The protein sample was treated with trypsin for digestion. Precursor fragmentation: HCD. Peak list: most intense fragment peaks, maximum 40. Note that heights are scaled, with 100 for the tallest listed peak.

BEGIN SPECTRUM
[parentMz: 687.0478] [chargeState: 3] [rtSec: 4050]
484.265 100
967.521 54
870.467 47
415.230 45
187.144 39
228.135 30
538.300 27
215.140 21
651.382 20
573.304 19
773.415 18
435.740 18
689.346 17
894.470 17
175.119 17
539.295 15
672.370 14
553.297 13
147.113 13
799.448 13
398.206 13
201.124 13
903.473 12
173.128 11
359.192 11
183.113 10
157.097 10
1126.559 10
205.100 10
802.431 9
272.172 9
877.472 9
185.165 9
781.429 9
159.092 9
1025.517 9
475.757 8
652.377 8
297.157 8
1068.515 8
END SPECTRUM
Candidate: TILNGGIFLYPPTVSAPNGK - 90%
Modified residues: none; Error: +3.2 ppm; Share of listed intensity explained: 72%; Backbone bonds with an ion: 8 of 19
Peaks accounted for: 147.11 [y1]; 173.13 [int TV-CO]; 183.11 [int TV-H2O]; 187.14 [a2]; 201.12 [int TV]; 215.14 [b2]; 228.14 [int LN]; 359.19 [int TVSA]; 398.21 [y4-NH3]; 415.23 [y4]; 435.74 [y9 2+]; 475.76 [y10-NH3 2+]; 484.27 [y10 2+]; 538.30 [b6-H2O]; 553.30 [int PPTVSA]; 573.30 [y6]; 651.38 [b7-H2O]; 672.37 [y7]; 773.42 [y8]; 870.47 [y9]; 967.52 [y10]